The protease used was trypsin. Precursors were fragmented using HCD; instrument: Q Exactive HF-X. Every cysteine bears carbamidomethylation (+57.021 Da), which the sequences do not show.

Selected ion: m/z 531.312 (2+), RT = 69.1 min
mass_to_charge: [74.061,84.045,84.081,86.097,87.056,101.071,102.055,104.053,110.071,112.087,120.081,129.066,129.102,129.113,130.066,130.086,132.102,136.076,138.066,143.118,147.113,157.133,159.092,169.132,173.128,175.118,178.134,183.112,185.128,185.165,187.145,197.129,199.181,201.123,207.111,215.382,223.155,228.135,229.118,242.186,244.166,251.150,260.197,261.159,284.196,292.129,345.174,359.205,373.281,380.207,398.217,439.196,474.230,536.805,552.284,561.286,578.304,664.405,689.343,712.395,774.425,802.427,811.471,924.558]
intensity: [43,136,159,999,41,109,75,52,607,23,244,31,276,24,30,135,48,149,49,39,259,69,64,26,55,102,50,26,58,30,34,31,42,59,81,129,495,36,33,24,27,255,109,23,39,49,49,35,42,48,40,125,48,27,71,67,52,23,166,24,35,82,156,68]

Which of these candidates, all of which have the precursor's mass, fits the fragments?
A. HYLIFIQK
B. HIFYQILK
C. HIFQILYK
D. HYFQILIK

Answer B: HIFYQILK. b and y ions with a match: 2 for A, 12 for B, 6 for C and 7 for D.

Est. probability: 0.99
Fragment ions:
imm. Q-NH3	84.045
imm. K-NH3	84.081
imm. L/I	86.097
imm. Q	101.071
imm. H	110.071
imm. F	120.081
y1-H2O	129.102
y1-NH3	130.086
imm. Y	136.076
y1	147.113
a2	223.155
y2-H2O	242.186
b2	251.150
y2	260.197
int IF	261.159
int YQ	292.129
b5^2	345.174
y3	373.281
b3-H2O	380.207
b3	398.217
int FYQ	439.196
int IFYQ	552.284
b4	561.286
y5	664.405
b5	689.343
a6	774.425
b6	802.427
y6	811.471
y7	924.558